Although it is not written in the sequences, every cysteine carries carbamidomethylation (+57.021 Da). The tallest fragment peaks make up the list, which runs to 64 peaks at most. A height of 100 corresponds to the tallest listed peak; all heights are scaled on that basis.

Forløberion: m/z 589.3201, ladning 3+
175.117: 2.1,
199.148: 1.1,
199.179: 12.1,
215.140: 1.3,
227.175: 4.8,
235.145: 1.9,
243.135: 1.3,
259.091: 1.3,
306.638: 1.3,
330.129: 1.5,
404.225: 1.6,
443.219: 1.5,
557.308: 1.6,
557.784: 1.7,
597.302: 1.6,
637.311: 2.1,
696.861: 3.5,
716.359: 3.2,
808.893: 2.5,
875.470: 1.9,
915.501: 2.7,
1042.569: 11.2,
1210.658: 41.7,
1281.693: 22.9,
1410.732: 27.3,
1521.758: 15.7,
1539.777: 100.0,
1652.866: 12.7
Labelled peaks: 1539.777: y14, 1210.658: y11, 1410.732: y13, 1281.693: y12, 1521.758: y14-H2O, 1652.866: y15, 199.179: a2, 1042.569: y9, 227.175: b2, 696.861: y13-H2O++, 175.117: y1, 557.308: y10++, 330.129: int(EEA), 259.091: int(EE), 215.140: int(IE-CO), 243.135: int(IE)
Plausible peptides:
  IIEEAPAPGLSEDLRR - 99%
Mods: none | Molecular formula: C76H128N22O26 | Theoretical neutral mass: 1764.9370 Da | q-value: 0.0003 | Protein: GM14617p (Mccc1, Q9V9T5) | Protein positions: 263-278 | Neutral mass: 1764.938 Da | Residues the ladder does not order: P8-R15

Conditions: Derived from Drosophila melanogaster. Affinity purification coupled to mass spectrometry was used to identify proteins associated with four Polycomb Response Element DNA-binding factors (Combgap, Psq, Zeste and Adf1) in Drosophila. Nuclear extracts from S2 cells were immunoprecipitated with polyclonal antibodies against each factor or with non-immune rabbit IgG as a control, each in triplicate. The sample: strain: S2 cells; material: nuclear extract; extract: immunoprecipitation eluate. Proteolysis was carried out with trypsin. Tandem mass spectra were obtained on Orbitrap Fusion Lumos.